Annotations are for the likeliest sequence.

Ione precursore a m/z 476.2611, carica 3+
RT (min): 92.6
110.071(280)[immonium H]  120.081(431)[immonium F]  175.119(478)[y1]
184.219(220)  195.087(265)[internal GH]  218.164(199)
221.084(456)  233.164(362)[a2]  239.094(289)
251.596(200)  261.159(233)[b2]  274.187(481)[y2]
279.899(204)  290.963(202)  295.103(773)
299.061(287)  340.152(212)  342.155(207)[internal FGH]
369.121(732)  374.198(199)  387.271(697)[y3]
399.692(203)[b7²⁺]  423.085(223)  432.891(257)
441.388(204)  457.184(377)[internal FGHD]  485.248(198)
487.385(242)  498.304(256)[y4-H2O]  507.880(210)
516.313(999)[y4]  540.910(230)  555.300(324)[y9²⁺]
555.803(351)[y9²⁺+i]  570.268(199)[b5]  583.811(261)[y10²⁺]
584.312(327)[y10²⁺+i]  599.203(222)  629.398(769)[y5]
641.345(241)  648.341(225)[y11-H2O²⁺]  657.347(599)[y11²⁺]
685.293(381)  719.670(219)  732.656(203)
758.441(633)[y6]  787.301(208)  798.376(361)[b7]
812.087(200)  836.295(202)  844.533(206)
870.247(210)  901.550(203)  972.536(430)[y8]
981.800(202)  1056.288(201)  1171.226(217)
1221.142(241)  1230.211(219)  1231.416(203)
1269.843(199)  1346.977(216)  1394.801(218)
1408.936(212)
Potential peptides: {"LFGHDVELELVR": 0.99}
PTMs: none | Precursor mass error: -0.1 ppm | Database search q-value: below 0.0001 | Protein match: guanylate cyclase (CHLRE_16g649050v5, A0A2K3CSP9) | Location: 154-165 | Species: Chlamydomonas reinhardtii

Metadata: Organism: Chlamydomonas reinhardtii. Experimental condition: material: soluble secretome of mating gametes; extract: SDS-PAGE gel slice, tryptic digest. Proteolysis was carried out with trypsin. What were the spectra measured on? Orbitrap Fusion.